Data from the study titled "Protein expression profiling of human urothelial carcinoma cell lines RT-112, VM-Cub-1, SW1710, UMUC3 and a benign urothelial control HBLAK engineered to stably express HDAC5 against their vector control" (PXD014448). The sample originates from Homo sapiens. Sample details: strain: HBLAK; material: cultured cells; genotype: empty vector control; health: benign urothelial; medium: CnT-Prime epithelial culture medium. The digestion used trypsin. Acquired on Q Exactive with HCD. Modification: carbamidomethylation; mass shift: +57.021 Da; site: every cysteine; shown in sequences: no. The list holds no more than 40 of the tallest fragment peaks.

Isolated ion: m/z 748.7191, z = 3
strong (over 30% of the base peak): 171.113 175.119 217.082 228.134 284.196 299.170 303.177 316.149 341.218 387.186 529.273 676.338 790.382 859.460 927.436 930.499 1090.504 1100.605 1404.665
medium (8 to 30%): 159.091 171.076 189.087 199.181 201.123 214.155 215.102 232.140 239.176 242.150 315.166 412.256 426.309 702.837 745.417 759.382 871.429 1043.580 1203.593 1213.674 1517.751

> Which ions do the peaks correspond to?
mz,ion
175.119,y1 +R
303.177,y2 +Q
529.273,y4 +PE
676.338,y5 +F
790.382,y6 +N
927.436,y7 +H
1090.504,y8 +Y
1203.593,y9 +I
1404.665,y11 +SN
702.837,y11++
1517.751,y12 +I
759.382,y12++
217.082,b2 +TD
316.149,b3 +V
387.186,b4 +A
871.429,y14-NH3++
189.087,a2
201.123,int IS
214.155,int QI-CO
215.102,int DV
228.134,int VQ
242.150,int QI
299.170,int AVQ
315.166,int ISN
341.218,int VQI
412.256,int AVQI

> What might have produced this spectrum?
TDVAVQIISNIYHNFPEQR
Assignment confidence: 99%
Probable co-eluting peptide: LGLLGLANSLAIEGR [z=2] - b2 171.113, y2 232.140, b3 284.196, y7 745.417, y8 859.460, y9 930.499, y10 1043.580, y11 1100.605